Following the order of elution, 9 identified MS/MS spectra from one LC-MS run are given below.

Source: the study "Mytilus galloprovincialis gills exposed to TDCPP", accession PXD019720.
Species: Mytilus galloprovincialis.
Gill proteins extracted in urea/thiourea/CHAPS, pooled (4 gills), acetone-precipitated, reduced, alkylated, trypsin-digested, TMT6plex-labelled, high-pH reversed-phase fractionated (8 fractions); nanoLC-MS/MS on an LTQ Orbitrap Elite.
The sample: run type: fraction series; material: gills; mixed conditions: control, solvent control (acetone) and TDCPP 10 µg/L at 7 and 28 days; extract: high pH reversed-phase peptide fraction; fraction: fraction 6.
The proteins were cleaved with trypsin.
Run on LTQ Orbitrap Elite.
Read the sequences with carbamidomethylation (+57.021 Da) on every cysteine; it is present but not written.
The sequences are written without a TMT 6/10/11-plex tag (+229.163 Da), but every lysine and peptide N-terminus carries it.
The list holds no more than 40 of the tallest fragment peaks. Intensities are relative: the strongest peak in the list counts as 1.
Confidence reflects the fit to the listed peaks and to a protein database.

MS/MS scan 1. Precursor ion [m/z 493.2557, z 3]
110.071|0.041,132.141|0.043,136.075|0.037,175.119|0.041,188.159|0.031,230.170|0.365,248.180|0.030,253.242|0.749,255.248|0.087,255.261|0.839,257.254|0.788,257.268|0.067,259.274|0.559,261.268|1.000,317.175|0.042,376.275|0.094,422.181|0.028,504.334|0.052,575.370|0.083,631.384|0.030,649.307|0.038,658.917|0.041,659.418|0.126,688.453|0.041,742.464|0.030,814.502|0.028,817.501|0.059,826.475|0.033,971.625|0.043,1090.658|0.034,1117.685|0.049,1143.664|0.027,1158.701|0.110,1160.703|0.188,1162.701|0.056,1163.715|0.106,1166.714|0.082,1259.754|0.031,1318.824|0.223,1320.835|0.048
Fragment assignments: 175.119: y1, 422.181: y3, 649.307: y5, 230.170: whole tag
Top hit: RQWENLCSR
How sure: fairly confident, 85%

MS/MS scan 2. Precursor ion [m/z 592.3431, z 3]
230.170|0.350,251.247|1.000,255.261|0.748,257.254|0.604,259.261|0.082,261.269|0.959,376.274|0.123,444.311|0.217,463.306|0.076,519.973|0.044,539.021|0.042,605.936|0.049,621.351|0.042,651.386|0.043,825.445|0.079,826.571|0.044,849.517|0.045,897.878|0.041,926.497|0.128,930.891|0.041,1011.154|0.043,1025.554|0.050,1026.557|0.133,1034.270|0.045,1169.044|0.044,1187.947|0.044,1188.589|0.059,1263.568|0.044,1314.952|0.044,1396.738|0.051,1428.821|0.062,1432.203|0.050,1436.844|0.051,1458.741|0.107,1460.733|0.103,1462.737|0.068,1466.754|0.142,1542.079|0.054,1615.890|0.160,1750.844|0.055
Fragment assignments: 376.274: y1, 463.306: y2, 651.386: y4, 825.445: y6, 926.497: y7, 1188.589: y9, 849.517: b3, 230.170: whole tag
Top hit: KFDTSSSTSK
How sure: fairly confident, 90%

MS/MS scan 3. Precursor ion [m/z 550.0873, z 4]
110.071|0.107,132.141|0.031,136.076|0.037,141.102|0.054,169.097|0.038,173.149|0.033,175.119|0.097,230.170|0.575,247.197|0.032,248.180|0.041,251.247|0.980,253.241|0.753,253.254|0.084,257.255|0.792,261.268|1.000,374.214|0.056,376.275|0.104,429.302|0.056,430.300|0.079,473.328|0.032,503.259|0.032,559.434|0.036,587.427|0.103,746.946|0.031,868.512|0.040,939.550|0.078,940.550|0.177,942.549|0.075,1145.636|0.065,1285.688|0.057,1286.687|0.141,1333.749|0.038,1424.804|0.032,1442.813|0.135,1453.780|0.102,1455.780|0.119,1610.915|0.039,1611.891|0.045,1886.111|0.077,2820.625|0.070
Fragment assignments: 175.119: y1, 374.214: y3, 503.259: y4, 1145.636: y8, 1442.813: y11, 1610.915: y13, 587.427: b1, 942.549: y6-NH3, 1424.804: y11-H2O, 559.434: a1, 230.170: whole tag
Top hit: KPAPTVEGKVEQAR
How sure: fairly confident, 90%

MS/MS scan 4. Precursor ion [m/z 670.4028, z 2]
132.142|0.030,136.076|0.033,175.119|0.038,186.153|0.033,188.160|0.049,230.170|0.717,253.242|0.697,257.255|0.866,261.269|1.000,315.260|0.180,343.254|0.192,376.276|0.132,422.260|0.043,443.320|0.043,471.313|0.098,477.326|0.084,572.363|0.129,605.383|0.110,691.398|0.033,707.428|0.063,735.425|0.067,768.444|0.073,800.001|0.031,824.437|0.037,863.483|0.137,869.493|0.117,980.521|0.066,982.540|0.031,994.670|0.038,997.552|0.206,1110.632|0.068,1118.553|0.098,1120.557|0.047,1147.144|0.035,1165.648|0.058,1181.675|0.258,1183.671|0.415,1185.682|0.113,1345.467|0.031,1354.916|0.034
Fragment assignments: 376.276: y1, 477.326: y2, 605.383: y3, 768.444: y4, 869.493: y5, 997.552: y6, 343.254: b1, 471.313: b2, 572.363: b3, 735.425: b4, 863.483: b5, 980.521: y6-NH3, 315.260: a1, 443.320: a2, 707.428: a4, 136.076: Y immonium, 230.170: whole tag
Top hit: IQTYQTK
How sure: confident, 98%

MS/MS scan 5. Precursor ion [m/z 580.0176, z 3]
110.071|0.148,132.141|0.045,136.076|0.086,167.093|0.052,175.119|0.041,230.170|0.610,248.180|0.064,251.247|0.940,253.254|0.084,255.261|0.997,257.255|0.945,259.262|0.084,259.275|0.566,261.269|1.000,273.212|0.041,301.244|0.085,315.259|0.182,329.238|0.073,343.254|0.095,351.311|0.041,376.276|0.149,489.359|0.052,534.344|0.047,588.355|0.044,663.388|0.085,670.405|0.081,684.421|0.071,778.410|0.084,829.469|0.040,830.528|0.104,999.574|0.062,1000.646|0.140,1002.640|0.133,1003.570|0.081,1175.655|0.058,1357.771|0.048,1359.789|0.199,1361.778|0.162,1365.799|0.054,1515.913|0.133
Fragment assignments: 376.276: y1, 534.344: y3, 663.388: y4, 778.410: y5, 343.254: b1, 315.259: a1, 230.170: whole tag
Top hit: ILM[+15.9949]KDEASK
How sure: fairly confident, 90%

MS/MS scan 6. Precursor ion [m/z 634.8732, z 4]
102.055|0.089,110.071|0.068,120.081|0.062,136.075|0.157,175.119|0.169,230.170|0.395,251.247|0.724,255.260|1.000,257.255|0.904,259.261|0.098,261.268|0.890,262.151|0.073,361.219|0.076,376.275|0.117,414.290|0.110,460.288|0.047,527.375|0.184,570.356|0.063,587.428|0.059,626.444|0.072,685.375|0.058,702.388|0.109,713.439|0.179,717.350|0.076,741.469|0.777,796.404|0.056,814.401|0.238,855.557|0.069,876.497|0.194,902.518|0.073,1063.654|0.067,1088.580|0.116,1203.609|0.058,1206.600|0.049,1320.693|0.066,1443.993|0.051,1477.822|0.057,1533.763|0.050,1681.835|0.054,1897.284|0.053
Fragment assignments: 175.119: y1, 262.151: y2, 361.219: y3, 460.288: y4, 702.388: y6, 587.428: b1, 1063.654: b5, 1477.822: b9, 102.055: E immonium, 120.081: F immonium, 230.170: whole tag
Top hit: KIFSEIDADKNQVVSR
How sure: fairly confident, 90%

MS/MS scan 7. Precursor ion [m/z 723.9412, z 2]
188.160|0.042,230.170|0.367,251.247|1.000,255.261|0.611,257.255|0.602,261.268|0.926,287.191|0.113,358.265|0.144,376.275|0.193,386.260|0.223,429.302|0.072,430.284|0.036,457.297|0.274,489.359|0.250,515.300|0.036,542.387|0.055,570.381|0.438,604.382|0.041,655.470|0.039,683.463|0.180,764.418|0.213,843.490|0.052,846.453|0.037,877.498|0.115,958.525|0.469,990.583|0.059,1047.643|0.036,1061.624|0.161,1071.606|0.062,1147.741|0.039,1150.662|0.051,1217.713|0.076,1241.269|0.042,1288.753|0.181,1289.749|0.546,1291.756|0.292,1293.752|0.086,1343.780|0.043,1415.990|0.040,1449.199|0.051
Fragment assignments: 376.275: y1, 489.359: y2, 604.382: y3, 764.418: y4, 877.498: y5, 990.583: y6, 1061.624: y7, 287.191: b1, 386.260: b2, 457.297: b3, 570.381: b4, 683.463: b5, 843.490: b6, 958.525: b7, 1071.606: b8, 358.265: a2, 429.302: a3, 542.387: a4, 655.470: a5, 230.170: whole tag
Top hit: GVALLCDIK
How sure: confident, 99%

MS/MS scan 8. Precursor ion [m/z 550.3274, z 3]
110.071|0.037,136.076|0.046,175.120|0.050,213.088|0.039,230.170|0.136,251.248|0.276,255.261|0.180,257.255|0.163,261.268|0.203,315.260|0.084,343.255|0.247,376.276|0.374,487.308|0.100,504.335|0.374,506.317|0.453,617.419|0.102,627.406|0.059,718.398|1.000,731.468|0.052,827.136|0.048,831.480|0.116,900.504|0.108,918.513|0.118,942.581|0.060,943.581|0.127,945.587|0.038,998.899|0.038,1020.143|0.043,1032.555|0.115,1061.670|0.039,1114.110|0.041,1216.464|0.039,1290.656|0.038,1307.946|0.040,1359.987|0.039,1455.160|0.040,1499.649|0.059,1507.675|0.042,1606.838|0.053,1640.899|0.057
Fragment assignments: 376.276: y1, 504.335: y2, 617.419: y3, 731.468: y4, 343.255: b1, 506.317: b2, 718.398: b4, 831.480: b5, 918.513: b6, 1032.555: b7, 487.308: y2-NH3, 900.504: b6-H2O, 315.260: a1, 213.088: int PD, 136.076: Y immonium, 230.170: whole tag
Top hit: LYPDLSNLQK
How sure: confident, 99%

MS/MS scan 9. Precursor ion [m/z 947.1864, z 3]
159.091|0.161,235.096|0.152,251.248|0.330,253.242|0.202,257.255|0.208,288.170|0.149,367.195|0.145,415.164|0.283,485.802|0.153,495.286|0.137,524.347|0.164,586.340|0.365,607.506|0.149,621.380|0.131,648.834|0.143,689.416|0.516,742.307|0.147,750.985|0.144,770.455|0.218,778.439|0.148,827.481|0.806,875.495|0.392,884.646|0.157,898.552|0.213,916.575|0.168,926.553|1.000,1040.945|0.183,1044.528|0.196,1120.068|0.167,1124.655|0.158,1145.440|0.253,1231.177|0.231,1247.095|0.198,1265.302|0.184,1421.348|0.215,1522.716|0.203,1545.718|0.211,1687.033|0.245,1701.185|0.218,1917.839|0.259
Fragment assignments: 689.416: y4, 875.495: y5, 586.340: b4, 770.455: b6, 827.481: b7, 926.553: b8, 1124.655: b10, 898.552: a8, 367.195: int PTPA, 415.164: int PAMD, 159.091: W immonium
Top hit: GIADLAGVPTPAMDEILAWGQQK
How sure: fairly confident, 90%